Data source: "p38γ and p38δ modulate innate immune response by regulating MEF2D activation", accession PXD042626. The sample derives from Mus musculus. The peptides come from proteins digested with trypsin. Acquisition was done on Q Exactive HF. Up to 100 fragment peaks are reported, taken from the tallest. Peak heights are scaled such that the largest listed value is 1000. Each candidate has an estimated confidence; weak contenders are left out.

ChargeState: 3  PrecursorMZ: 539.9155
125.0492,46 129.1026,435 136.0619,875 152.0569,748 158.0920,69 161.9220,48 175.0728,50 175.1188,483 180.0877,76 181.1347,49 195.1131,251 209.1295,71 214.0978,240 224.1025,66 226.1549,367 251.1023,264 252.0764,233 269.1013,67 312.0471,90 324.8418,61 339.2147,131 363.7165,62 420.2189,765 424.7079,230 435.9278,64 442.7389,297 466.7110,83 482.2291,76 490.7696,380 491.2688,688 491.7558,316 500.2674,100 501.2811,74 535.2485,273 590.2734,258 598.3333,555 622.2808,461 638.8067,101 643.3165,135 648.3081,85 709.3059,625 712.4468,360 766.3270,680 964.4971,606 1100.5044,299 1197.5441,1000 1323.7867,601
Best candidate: KPPPPAS[Phospho]PGSSDSSAR
Estimated confidence: high
Modified residues: phosphorylation on S7 | Calculated mass: 1616.7196 Da | Mass error: +3.2 ppm | Explained intensity: 37% | Cleavages seen: 7 of 15 | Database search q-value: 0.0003 | Source protein: Microtubule-associated protein 1S (Map1s, Q8C052) | Location: 678-693 | Observed mass: 1616.725 Da
Fragment matches:
175.1188: y1
420.2189: y4
535.2485: y5
622.2808: y6
709.3059: y7
766.3270: y8
226.1549: b2
158.0920: y1-NH3
466.7110: y10-H3PO4++
1100.5044: y12-H3PO4
1197.5441: y13-H3PO4
209.1295: b2-NH3